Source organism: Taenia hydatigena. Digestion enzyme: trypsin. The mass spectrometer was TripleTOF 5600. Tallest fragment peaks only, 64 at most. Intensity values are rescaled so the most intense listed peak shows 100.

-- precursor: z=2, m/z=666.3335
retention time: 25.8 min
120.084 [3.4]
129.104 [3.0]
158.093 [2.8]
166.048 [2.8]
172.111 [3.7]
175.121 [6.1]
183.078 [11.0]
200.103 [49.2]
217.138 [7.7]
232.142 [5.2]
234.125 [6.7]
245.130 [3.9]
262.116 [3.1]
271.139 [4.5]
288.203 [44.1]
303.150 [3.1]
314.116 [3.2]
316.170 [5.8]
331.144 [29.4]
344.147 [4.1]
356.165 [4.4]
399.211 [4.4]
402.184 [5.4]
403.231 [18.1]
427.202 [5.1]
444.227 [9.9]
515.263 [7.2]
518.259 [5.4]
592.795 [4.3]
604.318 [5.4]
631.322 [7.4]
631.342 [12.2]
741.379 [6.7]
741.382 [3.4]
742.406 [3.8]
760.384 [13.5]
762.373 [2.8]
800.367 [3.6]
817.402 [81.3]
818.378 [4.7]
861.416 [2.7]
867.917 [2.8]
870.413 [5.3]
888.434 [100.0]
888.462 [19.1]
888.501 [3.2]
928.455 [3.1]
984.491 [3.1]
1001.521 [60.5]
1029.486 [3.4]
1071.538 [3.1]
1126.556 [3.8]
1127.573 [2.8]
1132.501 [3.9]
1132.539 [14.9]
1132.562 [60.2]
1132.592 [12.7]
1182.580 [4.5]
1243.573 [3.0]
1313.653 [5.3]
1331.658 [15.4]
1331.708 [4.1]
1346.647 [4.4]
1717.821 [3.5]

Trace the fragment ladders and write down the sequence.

The neutral mass is 1330.652 Da for the 2+ precursor at m/z 666.3335.

Start at 19.018 (water plus a proton) and follow the y series from the C-terminus:
y1 175.121: +156.103 = R
y2 288.203: +113.082 = L/I
y3 403.231: +115.028 = D
y4 518.259: +115.028 = D
y5 631.342: +113.083 = L/I
y6 760.384: +129.042 = E
y7 817.402: +57.018 = G
y8 888.434: +71.032 = A
y9 1001.521: +113.087 = L/I
y10 1132.562: +131.041 = M
The whole peptide (MH+) lies 199.10 above the last y ion, matching a gap (could be A + Q, in either order)

Here is the b series, read from the N-terminus and starting from a proton (1.007):
b2 200.103: +199.096 = a gap (could be A + Q, in either order)
b3 331.144: +131.041 = M
b4 444.227: +113.083 = L/I
b5 515.263: +71.036 = A

What the steps support is {199.096}MLAGELDDLR; they leave the rest open. Read L as L or I.

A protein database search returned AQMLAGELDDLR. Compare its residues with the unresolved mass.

199.096: AQ, 199.096 by calculation
Its calculated mass is 1330.655 Da, and the precursor gives 1330.652.

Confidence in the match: very strong
Fragment ions: y1-NH3 at 158.093; a2 at 172.111; y1 at 175.121; b2-NH3 at 183.078; b2 at 200.103; internal-ML-CO at 217.138; internal-ML at 245.130; y2 at 288.203; a3 at 303.150; b3-NH3 at 314.116; internal-MLA at 316.170; b3 at 331.144; internal-LDD at 344.147; y3 at 403.231; b4-NH3 at 427.202; b4 at 444.227; b5 at 515.263; y4 at 518.259; y5 at 631.342; y6 at 760.384; y7-NH3 at 800.367; y7 at 817.402; y8 at 888.434; y9-NH3 at 984.491; y9 at 1001.521; y10 at 1132.562; parent at 1331.658